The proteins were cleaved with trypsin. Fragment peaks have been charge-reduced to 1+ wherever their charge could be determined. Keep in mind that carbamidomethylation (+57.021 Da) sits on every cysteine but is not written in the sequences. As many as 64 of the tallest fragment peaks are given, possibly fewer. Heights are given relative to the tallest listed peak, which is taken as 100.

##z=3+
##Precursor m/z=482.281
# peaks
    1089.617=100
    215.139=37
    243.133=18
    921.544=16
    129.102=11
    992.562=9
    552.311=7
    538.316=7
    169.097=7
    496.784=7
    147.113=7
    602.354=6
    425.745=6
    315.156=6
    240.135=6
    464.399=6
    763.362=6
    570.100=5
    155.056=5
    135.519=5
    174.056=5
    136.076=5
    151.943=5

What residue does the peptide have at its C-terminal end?
K, that is, lysine.

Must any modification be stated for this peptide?
No modification to report.

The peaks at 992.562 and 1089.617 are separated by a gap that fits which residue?
The gap amounts to 97.055; the matching residue is proline (P) at residue mass 97.053.

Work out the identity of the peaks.
mz,ion
147.11,y1+
552.31,y6+
425.75,y9++
992.56,y11+
496.78,y11++
1089.62,y12+
243.13,b2+
129.10,y1-H2O+
215.14,a2+
169.10,internal PA
240.14,internal PAA

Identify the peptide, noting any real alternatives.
{"ELLPAAAARPPPGGK": 0.99}

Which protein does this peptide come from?
Parafibromin (LOC113492611, A0A7E5VCE0, Trichoplusia ni), residues 358 to 372.